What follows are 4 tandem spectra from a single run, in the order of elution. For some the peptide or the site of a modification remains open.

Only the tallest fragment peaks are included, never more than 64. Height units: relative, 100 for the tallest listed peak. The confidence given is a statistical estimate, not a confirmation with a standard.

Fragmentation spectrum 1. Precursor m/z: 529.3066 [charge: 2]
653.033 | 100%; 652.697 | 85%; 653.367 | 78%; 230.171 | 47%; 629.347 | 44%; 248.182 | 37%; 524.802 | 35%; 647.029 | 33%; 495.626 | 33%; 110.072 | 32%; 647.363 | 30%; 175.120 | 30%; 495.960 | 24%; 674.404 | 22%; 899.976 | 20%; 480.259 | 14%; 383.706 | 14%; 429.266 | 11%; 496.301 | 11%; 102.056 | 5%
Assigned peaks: no assignments
Plausible peptides: unassigned

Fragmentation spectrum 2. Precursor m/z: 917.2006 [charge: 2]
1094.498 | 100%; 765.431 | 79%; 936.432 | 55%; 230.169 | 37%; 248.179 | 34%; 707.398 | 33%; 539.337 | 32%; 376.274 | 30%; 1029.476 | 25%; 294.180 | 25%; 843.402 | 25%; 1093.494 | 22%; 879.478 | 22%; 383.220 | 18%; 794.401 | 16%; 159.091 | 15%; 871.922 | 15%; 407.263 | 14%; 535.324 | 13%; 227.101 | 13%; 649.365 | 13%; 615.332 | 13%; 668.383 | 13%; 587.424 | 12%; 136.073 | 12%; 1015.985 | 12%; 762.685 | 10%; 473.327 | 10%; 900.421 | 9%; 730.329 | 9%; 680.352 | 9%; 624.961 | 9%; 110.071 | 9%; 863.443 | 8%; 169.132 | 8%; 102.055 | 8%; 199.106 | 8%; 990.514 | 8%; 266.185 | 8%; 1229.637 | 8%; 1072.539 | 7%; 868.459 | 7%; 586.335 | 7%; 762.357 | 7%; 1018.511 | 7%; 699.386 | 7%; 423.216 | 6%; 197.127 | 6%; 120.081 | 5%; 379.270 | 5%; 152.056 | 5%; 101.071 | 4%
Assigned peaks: no assignments
Plausible peptides: none found

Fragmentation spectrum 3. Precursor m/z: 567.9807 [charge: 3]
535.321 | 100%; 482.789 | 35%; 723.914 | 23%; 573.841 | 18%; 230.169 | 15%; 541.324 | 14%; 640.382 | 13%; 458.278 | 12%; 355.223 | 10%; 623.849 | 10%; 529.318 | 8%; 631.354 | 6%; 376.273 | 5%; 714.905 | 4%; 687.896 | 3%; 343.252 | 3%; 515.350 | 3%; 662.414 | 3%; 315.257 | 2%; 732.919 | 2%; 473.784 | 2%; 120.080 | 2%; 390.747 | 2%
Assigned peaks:
  535.321 parent-H3PO4^3
  482.789 y6^2
  573.841 y8-H3PO4^2
  230.169 intact tag
  640.382 b4-H3PO4
  458.278 b2
  631.354 y9-H3PO4^2
  376.273 y1
  343.252 b1
  515.350 y2-NH3
  662.414 y3-NH3
  315.257 a1
  473.784 y6-H2O^2
  120.080 F immonium
  390.747 y4^2
Plausible peptides:
* [TMT6plex]-IDIS[Phospho]PSTFRK[TMT6plex] [80%]

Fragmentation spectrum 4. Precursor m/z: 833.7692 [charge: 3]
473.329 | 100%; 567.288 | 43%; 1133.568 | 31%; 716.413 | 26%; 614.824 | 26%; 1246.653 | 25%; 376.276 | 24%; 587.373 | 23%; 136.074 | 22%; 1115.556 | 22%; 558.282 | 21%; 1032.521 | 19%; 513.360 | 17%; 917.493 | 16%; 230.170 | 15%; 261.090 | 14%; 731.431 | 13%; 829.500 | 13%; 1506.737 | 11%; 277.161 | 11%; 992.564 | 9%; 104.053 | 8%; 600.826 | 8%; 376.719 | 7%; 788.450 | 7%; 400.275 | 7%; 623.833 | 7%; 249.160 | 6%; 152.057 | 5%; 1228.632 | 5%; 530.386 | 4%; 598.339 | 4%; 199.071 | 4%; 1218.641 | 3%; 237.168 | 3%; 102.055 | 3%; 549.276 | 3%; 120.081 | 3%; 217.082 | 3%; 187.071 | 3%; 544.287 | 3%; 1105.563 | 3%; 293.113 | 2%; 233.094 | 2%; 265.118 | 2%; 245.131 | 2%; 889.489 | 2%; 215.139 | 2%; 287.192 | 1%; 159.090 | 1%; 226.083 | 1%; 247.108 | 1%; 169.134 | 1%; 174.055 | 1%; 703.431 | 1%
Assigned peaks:
  376.276 y1
  230.170 intact tag
  104.053 M immonium
  600.826 b8-H2O^2
  788.450 b9^2
  1218.641 b8
  102.055 E immonium
  544.287 b7-H2O^2
  1105.563 b7
  174.055 b1
Plausible peptides:
* [Acetyl]-MESMLNK[TMT6plex]LK[TMT6plex]S[Phospho]T[Phospho]VTK[TMT6plex] [15%]
* [Acetyl]-MESMLNK[TMT6plex]LK[TMT6plex]S[Phospho]TVT[Phospho]K[TMT6plex] [15%]
* [Acetyl]-MESMLNK[TMT6plex]LK[TMT6plex]ST[Phospho]VT[Phospho]K[TMT6plex] [10%]
The peaks do not settle the modification site.

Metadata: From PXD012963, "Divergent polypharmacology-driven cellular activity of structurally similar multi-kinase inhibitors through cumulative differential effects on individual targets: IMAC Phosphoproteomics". Material from Homo sapiens was analysed. The study compares two structurally related multi-kinase inhibitors, foretinib and cabozantinib, in lung cancer cells to explain their different anticancer activity. This dataset holds IMAC phosphoproteomics of H1155 cells treated with either drug or DMSO in duplicate, with all six samples combined in one TMT 6-plex pool and split into fractions. H1155 cells treated 3 h with 1 µM drug or DMSO; TMT 6-plex labelling, basic pH reversed-phase fractionation into 12 fractions, IMAC phosphopeptide enrichment; nano C18 LC, 120 min gradient, Q Exactive Plus data-dependent MS/MS. The sample: strain: NCI-H1155; material: cells; health: lung cancer cell line; dose: 1 µM; time: 3 h; extract: IMAC phosphopeptide enrichment; tmt channels: DMSO vehicle, foretinib, cabozantinib (duplicates each). The proteins were cleaved with trypsin.